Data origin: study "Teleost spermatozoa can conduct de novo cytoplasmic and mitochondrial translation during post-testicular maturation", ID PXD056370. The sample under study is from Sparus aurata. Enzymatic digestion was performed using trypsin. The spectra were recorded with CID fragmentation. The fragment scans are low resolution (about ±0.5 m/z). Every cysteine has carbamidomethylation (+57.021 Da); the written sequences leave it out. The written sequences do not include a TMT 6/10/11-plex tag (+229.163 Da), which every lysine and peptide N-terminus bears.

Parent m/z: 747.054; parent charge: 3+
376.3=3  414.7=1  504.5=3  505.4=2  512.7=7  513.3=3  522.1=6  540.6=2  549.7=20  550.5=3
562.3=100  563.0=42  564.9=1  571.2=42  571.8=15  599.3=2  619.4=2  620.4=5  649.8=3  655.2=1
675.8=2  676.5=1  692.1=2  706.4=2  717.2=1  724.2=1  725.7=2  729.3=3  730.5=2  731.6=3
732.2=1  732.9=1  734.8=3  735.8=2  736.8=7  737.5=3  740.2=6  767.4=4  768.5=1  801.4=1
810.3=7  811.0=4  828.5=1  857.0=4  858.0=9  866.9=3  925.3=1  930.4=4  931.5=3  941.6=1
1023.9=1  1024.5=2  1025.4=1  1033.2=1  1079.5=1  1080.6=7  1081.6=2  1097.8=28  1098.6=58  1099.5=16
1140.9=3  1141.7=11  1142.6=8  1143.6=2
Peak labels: 620.4 -> y5, 767.4 -> y6, 930.4 -> y7, 1098.6 -> y9, 549.7 -> y9++, 649.8 -> y11++, 1141.7 -> b9, 571.2 -> b9++, 1080.6 -> y9-H2O, 562.3 -> b9-H2O++, 768.5 -> y6 isotope, 931.5 -> y7 isotope, 1081.6 -> y9-H2O isotope, 1099.5 -> y9 isotope, 1142.6 -> b9 isotope
Best candidate: TVNNAVITVPAYFN[+0.9840]DSQR - 0.85; alternatively TVNNAVITVPAYFNDSQ[+0.9840]R - 0.10
Modifications: deamidation on N14
Backbone bonds with an ion: 5 of 17
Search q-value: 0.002
Protein's organism: Sparus aurata
Order taken from the database: T1-I7, T8-V9, P10-A11, N14-R18